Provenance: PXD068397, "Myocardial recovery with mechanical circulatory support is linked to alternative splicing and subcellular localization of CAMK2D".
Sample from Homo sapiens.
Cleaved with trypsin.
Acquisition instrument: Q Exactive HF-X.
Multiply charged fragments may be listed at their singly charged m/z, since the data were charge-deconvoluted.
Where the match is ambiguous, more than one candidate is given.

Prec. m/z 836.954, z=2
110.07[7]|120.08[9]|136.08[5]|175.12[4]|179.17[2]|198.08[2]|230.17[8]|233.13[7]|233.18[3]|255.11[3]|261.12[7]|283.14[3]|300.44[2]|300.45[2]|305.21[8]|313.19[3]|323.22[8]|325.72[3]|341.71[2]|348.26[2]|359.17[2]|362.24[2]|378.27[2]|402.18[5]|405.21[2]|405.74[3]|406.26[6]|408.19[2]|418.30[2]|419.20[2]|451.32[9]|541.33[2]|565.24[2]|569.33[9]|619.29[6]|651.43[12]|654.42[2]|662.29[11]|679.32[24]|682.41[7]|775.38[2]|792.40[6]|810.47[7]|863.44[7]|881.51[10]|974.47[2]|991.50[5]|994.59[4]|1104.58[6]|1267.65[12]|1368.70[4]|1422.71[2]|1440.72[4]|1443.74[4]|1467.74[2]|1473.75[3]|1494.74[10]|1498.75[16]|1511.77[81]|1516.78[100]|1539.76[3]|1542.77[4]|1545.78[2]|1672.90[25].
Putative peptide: [TMTpro]-TYLQALPYFD[Dehydrated]R
Chance of being right: 0.90
Mods: a TMTpro tag on the N-terminus and dehydration on D10 | Calculated monoisotopic mass: 1671.8945 Da | Intensity explained: 38% | Species: Homo sapiens | Precursor neutral mass: 1671.893 Da
Annotated peaks: 175.12 (y1) | 419.20 (y3) | 679.32 (y5) | 792.40 (y6) | 863.44 (y7) | 991.50 (y8) | 1104.58 (y9) | 1267.65 (y10) | 406.26 (b1) | 569.33 (b2) | 682.41 (b3) | 810.47 (b4) | 881.51 (b5) | 994.59 (b6) | 255.11 (y2-NH3) | 402.18 (y3-NH3) | 565.24 (y4-NH3) | 662.29 (y5-NH3) | 775.38 (y6-NH3) | 974.47 (y8-NH3) | 378.27 (a1) | 541.33 (a2) | 654.42 (a3) | 1672.90 (p) | 313.19 (internal-LQA) | 405.21 (internal-YLQ) | 408.19 (internal-PYF) | 120.08 (immonium F) | 136.08 (immonium Y) | 305.21 (whole tag)